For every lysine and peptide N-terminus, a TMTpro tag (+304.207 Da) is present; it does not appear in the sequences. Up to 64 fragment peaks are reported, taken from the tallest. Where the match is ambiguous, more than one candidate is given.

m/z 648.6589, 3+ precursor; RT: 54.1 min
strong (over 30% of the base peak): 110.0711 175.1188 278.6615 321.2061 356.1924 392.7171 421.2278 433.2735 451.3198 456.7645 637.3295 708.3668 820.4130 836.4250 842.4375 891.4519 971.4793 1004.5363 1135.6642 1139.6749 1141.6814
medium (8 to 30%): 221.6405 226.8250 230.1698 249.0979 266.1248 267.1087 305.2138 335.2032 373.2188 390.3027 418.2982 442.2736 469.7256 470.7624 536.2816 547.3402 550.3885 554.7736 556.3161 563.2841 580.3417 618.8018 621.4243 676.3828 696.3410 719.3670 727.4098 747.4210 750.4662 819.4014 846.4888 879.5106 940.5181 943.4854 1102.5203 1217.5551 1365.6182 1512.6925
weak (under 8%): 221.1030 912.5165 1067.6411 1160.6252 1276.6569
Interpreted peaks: 175.1188 y1 | 373.2188 y3 | 536.2816 y4 | 637.3295 y5 | 708.3668 y6 | 836.4250 y7 | 1102.5203 y9 | 1217.5551 y10 | 433.2735 b1 | 580.3417 b2 | 727.4098 b3 | 842.4375 b4 | 971.4793 b5 | 554.7736 b6++ | 618.8018 b7++ | 356.1924 y3-NH3 | 819.4014 y7-NH3 | 943.4854 a5 | 249.0979 EH-H2O internal | 266.1248 HQ internal | 267.1087 EH internal | 110.0711 Imm-H | 305.2138 intact tag
Top hit: QFFDEHQATYPTR - firm, 99%
PTMs: only the fixed ones | Monoisotopic mass: 1942.9498 Da | Precursor error: +2.6 ppm | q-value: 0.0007 | Neutral mass: 1942.955 Da | Order not shown by the fragments: P11-T12
Apparently also in the isolation window: HNIDGVIATNTTLDR [z=3] - 556.3161 b2 | 719.3670 y6 | 820.4130 y7 | 891.4519 y8 | 940.5181 b6 | 1004.5363 y9 | 1160.6252 y11

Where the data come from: The protease here was trypsin. MS instrument: Orbitrap Fusion Lumos.